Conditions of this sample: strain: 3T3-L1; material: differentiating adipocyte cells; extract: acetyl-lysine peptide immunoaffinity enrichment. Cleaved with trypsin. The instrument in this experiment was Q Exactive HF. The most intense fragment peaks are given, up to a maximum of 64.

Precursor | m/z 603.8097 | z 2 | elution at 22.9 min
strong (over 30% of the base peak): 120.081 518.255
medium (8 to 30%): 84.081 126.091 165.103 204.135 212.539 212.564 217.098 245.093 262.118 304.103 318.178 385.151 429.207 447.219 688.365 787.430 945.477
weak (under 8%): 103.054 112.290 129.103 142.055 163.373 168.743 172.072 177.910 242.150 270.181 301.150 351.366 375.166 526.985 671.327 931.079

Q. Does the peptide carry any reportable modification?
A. Yes, it is modified: acetylation on K6.

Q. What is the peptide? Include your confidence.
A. FNGTVK[Acetyl]AENGK [0.99]

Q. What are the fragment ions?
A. {"Imm-K-NH3": 84.081, "Imm-F": 120.081, "Imm-K(ac)-NH3": 126.091, "y1-H2O": 129.103, "int. NG": 172.072, "y2": 204.135, "int. K[Acetyl]A": 242.150, "b2-NH3": 245.093, "b2": 262.118, "int. VK[Acetyl]": 270.181, "y3-NH3": 301.150, "y3": 318.178, "y4-H2O": 429.207, "y4": 447.219, "y5": 518.255, "y6-NH3": 671.327, "y6": 688.365, "y7": 787.430}

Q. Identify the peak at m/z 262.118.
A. You are looking at b2 at m/z 262.118, which corresponds to the first 2 residues (FN), charge 1+.

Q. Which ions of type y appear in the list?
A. y2, y3, y4, y5, y6 and y7.

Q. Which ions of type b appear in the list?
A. b2.